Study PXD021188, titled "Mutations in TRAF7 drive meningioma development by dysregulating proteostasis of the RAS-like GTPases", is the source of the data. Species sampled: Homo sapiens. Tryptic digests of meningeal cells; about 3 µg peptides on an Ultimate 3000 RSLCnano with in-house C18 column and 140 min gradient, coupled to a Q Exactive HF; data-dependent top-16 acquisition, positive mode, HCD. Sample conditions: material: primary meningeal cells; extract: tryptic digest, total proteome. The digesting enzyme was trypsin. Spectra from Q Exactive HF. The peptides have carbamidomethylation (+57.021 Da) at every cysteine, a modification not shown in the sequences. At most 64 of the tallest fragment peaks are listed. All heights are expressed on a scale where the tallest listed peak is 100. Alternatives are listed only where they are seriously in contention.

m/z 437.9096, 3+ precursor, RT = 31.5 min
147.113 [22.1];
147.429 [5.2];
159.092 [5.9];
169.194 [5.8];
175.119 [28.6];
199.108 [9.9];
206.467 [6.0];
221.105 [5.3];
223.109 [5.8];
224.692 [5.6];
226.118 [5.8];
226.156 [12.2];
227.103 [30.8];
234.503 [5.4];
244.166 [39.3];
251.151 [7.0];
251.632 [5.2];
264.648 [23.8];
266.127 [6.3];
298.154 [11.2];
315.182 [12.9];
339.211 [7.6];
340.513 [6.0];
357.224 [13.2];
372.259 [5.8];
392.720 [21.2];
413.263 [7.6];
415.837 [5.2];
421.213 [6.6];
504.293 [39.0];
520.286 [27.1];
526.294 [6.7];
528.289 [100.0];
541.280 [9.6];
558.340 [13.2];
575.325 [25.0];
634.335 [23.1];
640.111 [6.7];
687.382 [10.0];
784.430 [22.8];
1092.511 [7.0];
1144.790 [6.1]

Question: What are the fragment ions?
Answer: {"y1": 147.11, "y2": 244.17, "y3": 372.26, "y4": 558.34, "y5": 687.38, "y6": 784.43, "y6 2+": 392.72, "b3": 413.26, "b4": 528.29, "b4 2+": 264.65, "y2-H2O": 226.16, "internal-PE-CO": 199.11, "internal-PE": 227.10, "internal-WK": 315.18, "internal-PEWK": 541.28, "Imm-W": 159.09}

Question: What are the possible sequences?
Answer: RKQDPEWKPK
Confidence: very strong

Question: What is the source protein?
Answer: Coiled-coil domain-containing protein 50 (CCDC50, Q8IVM0), residues 231 to 240.

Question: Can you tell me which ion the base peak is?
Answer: m/z 528.289 represents b4, namely the first 4 residues (RKQD), charge 1+.

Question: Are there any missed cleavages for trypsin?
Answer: The count is 2, after R1 and K2.

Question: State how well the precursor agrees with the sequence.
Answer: Compared with the calculated m/z (437.9104), the error amounts to -1.9 ppm.